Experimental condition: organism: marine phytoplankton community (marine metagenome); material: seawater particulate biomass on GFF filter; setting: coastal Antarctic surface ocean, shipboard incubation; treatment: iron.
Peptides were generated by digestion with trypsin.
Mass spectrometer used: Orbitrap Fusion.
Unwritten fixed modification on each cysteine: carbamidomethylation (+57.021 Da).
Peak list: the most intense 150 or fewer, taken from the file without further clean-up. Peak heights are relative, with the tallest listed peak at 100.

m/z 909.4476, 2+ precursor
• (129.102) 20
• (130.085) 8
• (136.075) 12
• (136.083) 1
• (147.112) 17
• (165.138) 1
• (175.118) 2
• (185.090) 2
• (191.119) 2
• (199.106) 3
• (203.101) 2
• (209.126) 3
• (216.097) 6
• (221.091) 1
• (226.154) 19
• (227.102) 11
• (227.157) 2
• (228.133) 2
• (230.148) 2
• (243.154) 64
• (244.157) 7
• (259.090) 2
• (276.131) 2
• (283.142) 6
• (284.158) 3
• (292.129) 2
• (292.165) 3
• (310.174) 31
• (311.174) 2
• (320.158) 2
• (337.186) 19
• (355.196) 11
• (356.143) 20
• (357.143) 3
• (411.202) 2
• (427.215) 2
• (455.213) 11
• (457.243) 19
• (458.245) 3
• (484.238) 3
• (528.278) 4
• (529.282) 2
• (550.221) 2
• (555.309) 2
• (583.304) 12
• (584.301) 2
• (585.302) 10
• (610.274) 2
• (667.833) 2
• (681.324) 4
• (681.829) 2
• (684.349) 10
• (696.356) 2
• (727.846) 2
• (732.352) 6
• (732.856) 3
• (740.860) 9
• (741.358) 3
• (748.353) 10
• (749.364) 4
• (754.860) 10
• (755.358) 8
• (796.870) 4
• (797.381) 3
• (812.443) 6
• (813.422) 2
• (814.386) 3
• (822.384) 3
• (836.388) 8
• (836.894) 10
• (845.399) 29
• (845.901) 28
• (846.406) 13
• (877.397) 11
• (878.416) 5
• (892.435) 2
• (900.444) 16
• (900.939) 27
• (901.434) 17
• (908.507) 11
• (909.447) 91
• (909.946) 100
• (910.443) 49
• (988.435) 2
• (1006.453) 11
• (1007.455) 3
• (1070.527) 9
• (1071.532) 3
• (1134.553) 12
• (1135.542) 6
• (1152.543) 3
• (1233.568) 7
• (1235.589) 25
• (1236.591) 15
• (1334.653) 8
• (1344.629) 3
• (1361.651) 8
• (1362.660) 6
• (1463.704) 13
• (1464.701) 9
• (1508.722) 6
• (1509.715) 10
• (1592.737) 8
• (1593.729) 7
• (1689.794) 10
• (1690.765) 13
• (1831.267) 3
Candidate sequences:
  KPEEVTKEEYGAFYK (confidence 99%)
Chemical formula: C84H124N18O27
Theoretical neutral mass: 1816.8883 Da
Precursor error: -4.2 ppm
Bond coverage: 14 of 14
Precursor neutral mass: 1816.881 Da
Residues whose order the peaks leave open: none
Ions assigned:
m/z 129.102: y1-H2O
m/z 130.085: y1-NH3
m/z 136.075: Imm-Y
m/z 147.112: y1
m/z 199.106: PE-CO internal
m/z 209.126: b2-NH3
m/z 221.091: YG internal
m/z 226.154: b2
m/z 227.102: PE internal
m/z 227.157: b2 M+1
m/z 230.148: TK internal
m/z 259.090: EE internal
m/z 276.131: GAF internal
m/z 292.129: YGA internal
m/z 292.165: y2-H2O
m/z 310.174: y2
m/z 311.174: y2 M+1
m/z 337.186: b3-H2O
m/z 355.196: b3
m/z 356.143: PEE internal
m/z 357.143: PEE internal M+1
m/z 455.213: PEEV internal
m/z 457.243: y3
m/z 458.245: y3 M+1
m/z 484.238: b4
m/z 528.278: y4
m/z 529.282: y4 M+1
m/z 555.309: a5
m/z 583.304: b5
m/z 585.302: y5
m/z 667.833: y11^2
m/z 681.324: b12^2
m/z 681.829: b12^2 M+1
m/z 684.349: b6
m/z 732.352: y12^2
m/z 732.856: y12^2 M+1
m/z 748.353: y6
m/z 754.860: b13^2
m/z 755.358: b13^2 M+1
m/z 796.870: y13^2
m/z 812.443: b7
m/z 836.388: b14^2
m/z 836.894: y14-NH3^2
m/z 845.399: y14^2
m/z 845.901: y14^2 M+1
m/z 846.406: y14^2 M+2
m/z 877.397: y7
m/z 900.444: prec-H2O^2
m/z 900.939: prec-NH3^2
m/z 901.434: prec-NH3^2 M+1
m/z 909.447: prec^2
m/z 909.946: prec^2 M+1
m/z 910.443: prec^2 M+2
m/z 988.435: y8-H2O
m/z 1006.453: y8
m/z 1007.455: y8 M+1
m/z 1070.527: b9
m/z 1071.532: b9 M+1
m/z 1134.553: y9
m/z 1235.589: y10
m/z 1236.591: y10 M+1
m/z 1334.653: y11
m/z 1344.629: b12-NH3
m/z 1361.651: b12
m/z 1362.660: b12 M+1
m/z 1463.704: y12
m/z 1464.701: y12 M+1
m/z 1508.722: b13
m/z 1509.715: b13 M+1
m/z 1592.737: y13
m/z 1593.729: y13 M+1
m/z 1689.794: y14